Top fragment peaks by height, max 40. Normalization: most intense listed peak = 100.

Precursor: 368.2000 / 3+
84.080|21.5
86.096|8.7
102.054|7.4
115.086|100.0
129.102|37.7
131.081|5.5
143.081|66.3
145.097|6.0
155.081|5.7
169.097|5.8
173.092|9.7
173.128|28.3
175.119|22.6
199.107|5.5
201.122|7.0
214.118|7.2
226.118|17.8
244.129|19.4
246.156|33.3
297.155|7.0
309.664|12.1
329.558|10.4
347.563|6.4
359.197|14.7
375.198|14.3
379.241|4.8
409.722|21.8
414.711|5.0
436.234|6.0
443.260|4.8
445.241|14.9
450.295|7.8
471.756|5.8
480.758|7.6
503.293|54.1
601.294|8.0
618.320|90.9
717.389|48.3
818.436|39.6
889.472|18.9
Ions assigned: 115.086 -> a2; 618.320 -> y5; 143.081 -> b2; 503.293 -> y4; 717.389 -> y6; 818.436 -> y7; 246.156 -> y2; 173.128 -> int(TV-28); 175.119 -> y1; 409.722 -> y7^2; 84.080 -> imm(K-17); 244.129 -> int(DK); 889.472 -> y8; 445.241 -> y8^2; 359.197 -> y6^2; 375.198 -> y3; 309.664 -> y5^2; 173.092 -> int(AT); 601.294 -> y5-17; 480.758 -> y9^2; 102.054 -> imm(E); 214.118 -> b3; 201.122 -> int(TV); 145.097 -> int(AT-28); 436.234 -> y8-18^2; 471.756 -> y9-18^2; 155.081 -> int(AT-18)
Peptide call: AAAATVDKEAR
Estimated confidence: very strong, 99%
Molecular formula: C45H79N15O17 | Precursor mass error: +0.3 ppm | Intensity explained: 84% | Protein: Kinesin heavy chain, putative (TGME49_273560, A0A125YU28) | Position in protein: 715-725 | Precursor neutral mass: 1101.578 Da | Order not shown by the fragments: none

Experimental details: Organism: Toxoplasma gondii ME49. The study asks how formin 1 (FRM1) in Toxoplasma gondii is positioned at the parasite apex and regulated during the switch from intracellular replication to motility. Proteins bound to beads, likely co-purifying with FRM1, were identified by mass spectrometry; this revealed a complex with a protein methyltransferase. Sample conditions: strain: ME49; extract: in-gel tryptic digest. Enzyme: trypsin. Instrument of acquisition: Orbitrap Eclipse.